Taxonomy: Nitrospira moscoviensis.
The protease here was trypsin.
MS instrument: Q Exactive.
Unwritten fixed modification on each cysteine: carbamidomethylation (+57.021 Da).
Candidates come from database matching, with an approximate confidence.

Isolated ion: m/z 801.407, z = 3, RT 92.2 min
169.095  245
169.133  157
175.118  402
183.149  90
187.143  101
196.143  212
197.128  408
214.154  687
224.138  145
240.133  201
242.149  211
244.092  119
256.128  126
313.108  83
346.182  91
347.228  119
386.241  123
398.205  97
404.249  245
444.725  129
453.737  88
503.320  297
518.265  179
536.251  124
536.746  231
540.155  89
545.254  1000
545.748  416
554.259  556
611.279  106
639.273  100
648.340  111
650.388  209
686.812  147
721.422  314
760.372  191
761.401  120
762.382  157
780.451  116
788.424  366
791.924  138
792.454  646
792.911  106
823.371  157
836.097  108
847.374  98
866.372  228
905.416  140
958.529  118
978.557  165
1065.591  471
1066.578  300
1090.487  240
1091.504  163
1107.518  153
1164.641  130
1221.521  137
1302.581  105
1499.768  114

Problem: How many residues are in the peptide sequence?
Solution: 23 residues long.

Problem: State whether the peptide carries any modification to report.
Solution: Negative.

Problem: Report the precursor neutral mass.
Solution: It comes to 2401.199 Da, via (m/z − 1.00728) × 3.

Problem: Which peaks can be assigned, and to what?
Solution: {"214.154": "a2", "224.138": "b2-H2O", "242.149": "b2", "347.228": "y3", "386.241": "y4-H2O", "404.249": "y4", "444.725": "b8-NH3²⁺", "503.320": "y5", "545.254": "b10-H2O²⁺", "545.748": "b10-NH3²⁺", "554.259": "b10²⁺", "650.388": "y6", "721.422": "y7", "760.372": "b7-NH3", "792.454": "y8", "978.557": "y10", "1065.591": "y11", "1090.487": "b10-NH3", "1107.518": "b10", "1164.641": "y12", "1221.521": "b11-NH3"}

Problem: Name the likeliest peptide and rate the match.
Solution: QIAAHQQQSDMVSSVAAFVGSLK, almost certain, 99%

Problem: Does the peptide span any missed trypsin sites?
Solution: It has none.

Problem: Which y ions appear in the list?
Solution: y3, y4, y5, y6, y7, y8, y10, y11 and y12.